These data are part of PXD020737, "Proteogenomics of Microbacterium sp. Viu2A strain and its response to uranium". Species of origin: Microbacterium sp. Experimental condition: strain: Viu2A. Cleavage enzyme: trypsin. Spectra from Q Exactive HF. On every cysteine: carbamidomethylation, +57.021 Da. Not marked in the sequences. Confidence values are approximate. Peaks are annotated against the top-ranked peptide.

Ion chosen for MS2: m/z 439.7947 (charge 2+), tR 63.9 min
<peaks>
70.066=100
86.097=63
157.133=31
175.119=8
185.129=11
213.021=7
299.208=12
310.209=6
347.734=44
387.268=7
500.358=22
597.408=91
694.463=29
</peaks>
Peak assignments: y1 175.12; y3 387.27; y4 500.36; y5 597.41; y5++ 299.21; y6 694.46; y6++ 347.73; b2 185.13; a2 157.13; immonium P 70.07; immonium L/I 86.10
Peptide: IAPPLVIR
Posterior probability: 99%
Runners-up: -
Chemical formula: C42H75N11O9
Precursor mass error: -0.1 ppm
Intensity explained: 97%
Cleavages seen: 5 of 7
Residues whose order the peaks leave open: I1-A2, V6-I7